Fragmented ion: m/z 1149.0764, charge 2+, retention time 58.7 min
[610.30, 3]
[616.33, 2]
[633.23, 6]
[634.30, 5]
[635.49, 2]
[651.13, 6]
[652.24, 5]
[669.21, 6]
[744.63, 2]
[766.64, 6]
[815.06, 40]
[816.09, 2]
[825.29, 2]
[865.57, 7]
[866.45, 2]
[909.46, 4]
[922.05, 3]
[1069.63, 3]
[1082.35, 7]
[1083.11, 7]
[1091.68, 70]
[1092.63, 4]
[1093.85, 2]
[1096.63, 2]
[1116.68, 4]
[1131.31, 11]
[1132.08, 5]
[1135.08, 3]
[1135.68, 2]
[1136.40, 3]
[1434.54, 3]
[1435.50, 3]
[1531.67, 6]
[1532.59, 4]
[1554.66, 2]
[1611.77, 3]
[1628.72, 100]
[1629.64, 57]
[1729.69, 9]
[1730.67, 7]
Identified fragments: y4+ (610.30); b7-H2O+ (651.13); b7+ (669.21); y13++ (815.06); y14++ (865.57); y6+ (909.46); y15++ (922.05); y19++ (1091.68); y11+ (1434.54); y11+ 13C (1435.50); y12+ (1531.67); y12+ 13C (1532.59); y13-NH3+ (1611.77); y13+ (1628.72); y13+ 13C (1629.64); y14+ (1729.69); y14+ 13C (1730.67)
Proposed sequence: DGPNALTPPPTTPEWIKFC[Carbamidomethyl]R 90%
Formula: C104H157N27O30S; Theoretical neutral mass: 2296.1310 Da; Mass error: +3.1 ppm; Backbone bonds with an ion: 8 of 19; Source protein: Sodium/potassium-transporting ATPase subunit alpha-1 (ATP1A1, P05023); Location: 75-94; Organism: Homo sapiens; Observed mass: 2296.138 Da; Order not shown by the fragments: G2-A5, P10-E14, W15-I16, K17-R20

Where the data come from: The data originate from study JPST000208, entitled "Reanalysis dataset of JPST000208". Taxon: Homo sapiens. The sample: material: cultured cells; health: colorectal cancer; mixed cell lines: SW480 (non-metastatic) and SW620 (metastatic). Digestion enzyme: trypsin. Analysis was carried out on LTQ Orbitrap Velos. Fragment tolerance: 0.5 m/z.